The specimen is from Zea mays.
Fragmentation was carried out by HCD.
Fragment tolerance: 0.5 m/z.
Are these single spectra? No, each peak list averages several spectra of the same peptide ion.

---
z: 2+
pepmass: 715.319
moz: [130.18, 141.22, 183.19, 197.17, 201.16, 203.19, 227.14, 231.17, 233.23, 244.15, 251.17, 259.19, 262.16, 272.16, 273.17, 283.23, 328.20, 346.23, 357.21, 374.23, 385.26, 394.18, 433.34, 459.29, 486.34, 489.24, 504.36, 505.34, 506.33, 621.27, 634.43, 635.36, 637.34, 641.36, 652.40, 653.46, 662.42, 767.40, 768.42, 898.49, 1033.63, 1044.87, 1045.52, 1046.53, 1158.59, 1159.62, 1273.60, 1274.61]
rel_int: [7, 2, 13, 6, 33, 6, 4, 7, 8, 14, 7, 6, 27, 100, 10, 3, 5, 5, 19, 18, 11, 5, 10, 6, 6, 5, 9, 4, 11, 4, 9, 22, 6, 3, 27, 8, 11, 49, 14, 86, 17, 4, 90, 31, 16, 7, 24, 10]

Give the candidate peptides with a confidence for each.
  GVDLFMDQFDDK 99%

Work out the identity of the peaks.
y2 262.16
y5 652.40
y6 767.40
y7 898.49
y8 1045.52
y9 1158.59
y10 1273.60
y10^2+ 637.34
b3 272.16
b4 385.26
y1-NH3 130.18
y4-H2O 506.33
y5-H2O 634.43
a4 357.21
a5 504.36
a3 or y2-H2O 244.15
y5-NH3 or a6 635.36
y5 isotope 653.46
y6 isotope 768.42
y8 isotope 1046.53
y9 isotope 1159.62
y10 isotope 1274.61

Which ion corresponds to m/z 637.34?
The peak at m/z 637.34 is y10^2+: the last 10 residues (DLFMDQFDDK), charge 2+.

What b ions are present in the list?
b3 and b4.

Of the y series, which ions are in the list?
y2, y5, y6, y7, y8, y9 and y10.